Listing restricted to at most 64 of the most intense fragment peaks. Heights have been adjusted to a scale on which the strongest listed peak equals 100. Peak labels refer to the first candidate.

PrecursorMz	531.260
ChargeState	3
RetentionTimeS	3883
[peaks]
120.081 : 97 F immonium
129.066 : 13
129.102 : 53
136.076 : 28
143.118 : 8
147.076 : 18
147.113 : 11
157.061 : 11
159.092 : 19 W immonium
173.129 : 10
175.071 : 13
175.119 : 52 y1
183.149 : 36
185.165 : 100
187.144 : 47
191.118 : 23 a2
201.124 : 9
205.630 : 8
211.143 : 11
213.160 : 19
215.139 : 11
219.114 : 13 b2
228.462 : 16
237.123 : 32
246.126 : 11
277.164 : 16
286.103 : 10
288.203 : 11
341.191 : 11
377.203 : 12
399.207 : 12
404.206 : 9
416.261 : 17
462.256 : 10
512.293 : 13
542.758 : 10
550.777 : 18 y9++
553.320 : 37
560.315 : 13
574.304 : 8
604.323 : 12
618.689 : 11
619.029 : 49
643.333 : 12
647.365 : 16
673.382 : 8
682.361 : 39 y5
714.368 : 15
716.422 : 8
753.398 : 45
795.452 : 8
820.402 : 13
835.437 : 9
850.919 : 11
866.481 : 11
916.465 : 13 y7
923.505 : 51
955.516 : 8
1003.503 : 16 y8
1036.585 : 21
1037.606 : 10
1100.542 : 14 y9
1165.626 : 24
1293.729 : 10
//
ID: AFSWPSSFQIHER
Assignment confidence: 99%
Modifications: none
Calculated mass: 1590.7579 Da
Cleavages seen: 6 of 12
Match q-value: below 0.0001
Observed mass: 1590.758 Da
Residues the ladder does not order: A1-F2, S3-W4, S7-F8, Q9-E12
Probably co-isolated: LVSSEQALKELGLAEHQLR (4+), giving b2 213.16, y2 288.20, y3 416.26, y4 553.32, y6 753.40, y7 866.48, y8 923.51, y9 1036.59, y10 1165.63, y11 1293.73

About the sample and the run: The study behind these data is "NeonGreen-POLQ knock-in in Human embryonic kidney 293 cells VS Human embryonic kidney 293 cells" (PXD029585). organism=Homo sapiens. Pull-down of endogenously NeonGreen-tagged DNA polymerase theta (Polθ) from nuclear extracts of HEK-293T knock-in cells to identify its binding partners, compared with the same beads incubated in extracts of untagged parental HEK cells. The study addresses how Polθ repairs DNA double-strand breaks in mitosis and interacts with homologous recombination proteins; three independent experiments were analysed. Protein cleavage by trypsin. The peptide ions were fragmented by HCD; the mass spectrometer was Orbitrap Exploris 480.